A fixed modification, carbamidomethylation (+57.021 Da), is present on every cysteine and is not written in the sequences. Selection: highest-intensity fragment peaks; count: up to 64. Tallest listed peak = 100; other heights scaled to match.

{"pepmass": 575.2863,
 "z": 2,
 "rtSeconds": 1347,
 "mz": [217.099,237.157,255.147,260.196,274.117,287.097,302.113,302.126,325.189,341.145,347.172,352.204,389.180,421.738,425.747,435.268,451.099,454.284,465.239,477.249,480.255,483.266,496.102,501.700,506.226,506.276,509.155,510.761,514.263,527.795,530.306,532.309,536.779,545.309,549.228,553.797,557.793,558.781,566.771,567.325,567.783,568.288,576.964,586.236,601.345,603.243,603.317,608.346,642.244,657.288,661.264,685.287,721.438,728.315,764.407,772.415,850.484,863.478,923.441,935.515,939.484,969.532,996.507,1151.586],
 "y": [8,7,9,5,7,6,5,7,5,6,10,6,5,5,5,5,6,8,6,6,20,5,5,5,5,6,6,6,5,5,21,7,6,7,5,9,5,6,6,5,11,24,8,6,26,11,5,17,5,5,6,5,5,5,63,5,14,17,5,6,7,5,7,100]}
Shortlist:
1. NGDVYAGLNAR (confidence 85%)
2. anything else (confidence 15%)
Mods: none | Elemental formula: C48H76N16O17 | Theoretical neutral mass: 1148.5574 Da | Precursor mass error: +0.5 ppm | Matched intensity: 24% | Bonds covered: 4 of 10 | Neutral mass: 1148.558 Da | Order taken from the database: N1-D3, G7-R11
Peaks accounted for: 530.31 -> y5 | 601.35 -> y6 | 764.41 -> y7 | 863.48 -> y8 | 287.10 -> b3 | 549.23 -> b5 | 603.24 -> b6-NH3 | 566.77 -> p-NH3^2

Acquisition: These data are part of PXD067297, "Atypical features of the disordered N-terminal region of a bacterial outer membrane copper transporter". The biological source of the sample is Caulobacter vibrioides NA1000. Sample details: strain: NA1000; medium: PYE. enzyme=trypsin. Mass spectrometer used: timsTOF Pro.